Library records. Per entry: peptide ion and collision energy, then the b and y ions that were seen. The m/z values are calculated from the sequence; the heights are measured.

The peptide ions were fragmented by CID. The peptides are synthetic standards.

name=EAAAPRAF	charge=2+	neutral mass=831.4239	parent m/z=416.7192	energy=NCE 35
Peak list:
166.086 <2.0> y1 / 201.087 <1.0> b2 / 245.642 <2.0> y4^2+ / 281.161 <2.0> y5^2+ / 316.679 <2.0> y6^2+ / 334.180 <3.0> b7^2+ / 343.161 <4.0> b4 / 393.224 <2.0> y3 /
490.277 <100.0> y4 / 561.314 <3.0> y5 / 632.352 <4.0> y6
END

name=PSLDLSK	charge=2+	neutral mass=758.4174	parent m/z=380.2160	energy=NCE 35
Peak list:
147.113 <11.9> y1 / 185.092 <27.1> b2 / 234.145 <10.2> y2 / 298.176 <5.1> b3 / 331.690 <1.7> y6^2+ / 347.229 <69.5> y3 / 413.203 <61.0> b4 / 462.256 <18.6> y4 /
526.287 <5.1> b5 / 575.340 <81.3> y5 / 613.319 <10.2> b6 / 662.372 <100.0> y6
END

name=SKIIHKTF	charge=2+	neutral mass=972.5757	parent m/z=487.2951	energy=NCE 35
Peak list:
166.086 <12.2> y1 / 216.134 <56.1> b2 / 221.655 <4.9> b4^2+ / 266.648 <14.6> y4^2+ / 267.134 <36.6> y2 / 329.218 <34.2> b3 / 354.232 <29.3> b6^2+ / 379.732 <12.2> y6^2+ /
395.229 <36.6> y3 / 404.756 <100.0> b7^2+ / 442.302 <36.6> b4 / 443.779 <14.6> y7^2+ / 532.288 <48.8> y4 / 579.361 <34.2> b5 / 645.372 <61.0> y5 / 707.456 <58.5> b6 /
758.456 <68.3> y6 / 808.504 <4.9> b7
END

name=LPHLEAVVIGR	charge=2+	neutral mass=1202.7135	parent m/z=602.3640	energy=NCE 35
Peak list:
348.203 <1.0> b3 / 372.224 <2.0> y7^2+ / 444.293 <2.0> y4 / 461.287 <1.0> b4 / 497.296 <100.0> y9^2+ / 543.361 <2.0> y5 / 545.822 <9.0> y10^2+ / 614.398 <4.0> y6 /
743.441 <14.0> y7 / 856.525 <7.0> y8 / 993.584 <3.0> y9
END

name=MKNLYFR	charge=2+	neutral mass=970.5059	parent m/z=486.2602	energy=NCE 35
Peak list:
175.119 <10.0> y1 / 244.138 <1.0> b4^2+ / 260.143 <19.0> b2 / 322.187 <6.0> y2 / 356.692 <3.0> y5^2+ / 374.186 <9.0> b3 / 399.204 <2.0> b6^2+ / 420.740 <21.0> y6^2+ /
598.335 <18.0> y4 / 650.333 <3.0> b5 / 712.378 <100.0> y5 / 797.401 <6.0> b6 / 840.473 <8.0> y6
END

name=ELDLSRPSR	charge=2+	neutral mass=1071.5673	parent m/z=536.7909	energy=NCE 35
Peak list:
175.119 <3.8> y1 / 357.693 <3.8> b6^2+ / 358.161 <100.0> b3 / 359.204 <19.2> y3 / 415.728 <7.7> y7^2+ / 472.270 <44.2> y8^2+ / 515.305 <3.8> y4 / 714.378 <11.5> b6 /
715.421 <3.8> y6 / 830.448 <1.9> y7 / 898.463 <5.8> b8
END

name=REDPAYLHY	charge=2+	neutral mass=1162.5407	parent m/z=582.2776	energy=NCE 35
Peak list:
285.138 <1.0> b5^2+ / 286.151 <2.0> b2 / 319.140 <25.0> y2 / 366.669 <2.0> b6^2+ / 401.178 <60.0> b3 / 423.211 <3.0> b7^2+ / 432.224 <7.0> y3 / 491.741 <69.0> b8^2+ /
569.268 <6.0> b5 / 595.287 <2.0> y4 / 732.331 <24.0> b6 / 763.377 <42.0> y6 / 845.415 <100.0> b7 / 982.474 <1.0> b8
END

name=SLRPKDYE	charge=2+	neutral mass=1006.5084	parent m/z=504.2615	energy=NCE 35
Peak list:
148.060 <3.0> y1 / 201.123 <6.0> b2 / 291.690 <1.0> b5^2+ / 311.124 <39.0> y2 / 349.203 <10.0> b6^2+ / 357.224 <54.0> b3 / 404.203 <7.0> y6^2+ / 426.151 <7.0> y3 /
430.735 <100.0> b7^2+ / 454.277 <10.0> b4 / 460.745 <10.0> y7^2+ / 554.246 <4.0> y4 / 582.372 <39.0> b5 / 651.298 <46.0> y5 / 697.399 <83.0> b6 / 807.400 <12.0> y6 /
860.462 <15.0> b7
END

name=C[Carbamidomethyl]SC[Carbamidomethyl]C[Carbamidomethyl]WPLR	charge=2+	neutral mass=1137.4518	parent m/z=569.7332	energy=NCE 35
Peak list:
175.119 <7.0> y1 / 248.070 <8.0> b2 / 288.203 <5.0> y2 / 385.256 <100.0> y3 / 408.101 <14.0> b3 / 446.202 <13.0> y6^2+ / 489.718 <4.0> y7^2+ / 731.366 <30.0> y5 /
754.211 <20.0> b5 / 851.263 <2.0> b6 / 891.396 <41.0> y6 / 964.347 <9.0> b7 / 978.428 <5.0> y7
END

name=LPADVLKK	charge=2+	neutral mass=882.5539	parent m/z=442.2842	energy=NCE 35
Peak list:
147.113 <3.0> y1 / 211.144 <5.0> b2 / 282.181 <1.0> b3 / 337.216 <3.0> y6^2+ / 385.742 <100.0> y7^2+ / 388.292 <2.0> y3 / 397.208 <4.0> b4 / 487.360 <5.0> y4 /
496.277 <3.0> b5 / 602.387 <4.0> y5 / 609.361 <3.0> b6 / 673.424 <19.0> y6 / 737.456 <9.0> b7 / 770.477 <14.0> y7
END

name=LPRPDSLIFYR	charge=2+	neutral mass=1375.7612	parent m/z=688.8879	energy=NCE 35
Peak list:
211.144 <1.6> b2 / 333.682 <1.6> b6^2+ / 338.182 <3.3> y2 / 367.245 <11.5> b3 / 485.251 <6.6> y3 / 505.769 <3.3> y8^2+ / 579.325 <85.3> b5 / 583.819 <34.4> y9^2+ /
598.335 <4.9> y4 / 632.346 <21.3> y10^2+ / 666.357 <8.2> b6 / 711.419 <3.3> y5 / 779.441 <11.5> b7 / 798.451 <100.0> y6 / 892.525 <27.9> b8 / 913.478 <3.3> y7 /
1010.531 <65.6> y8 / 1039.594 <19.7> b9 / 1202.657 <29.5> b10
END

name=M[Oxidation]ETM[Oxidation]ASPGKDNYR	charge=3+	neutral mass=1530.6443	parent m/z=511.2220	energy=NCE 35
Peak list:
277.085 <13.2> b2 / 425.214 <65.8> y7^2+ / 452.225 <5.3> y3 / 468.730 <73.7> y8^2+ / 504.249 <7.9> y9^2+ / 567.252 <7.9> y4 / 577.767 <18.4> y10^2+ / 596.205 <10.5> b5 /
628.290 <100.0> y11^2+ / 692.812 <18.4> y12^2+ / 849.421 <5.3> y7
END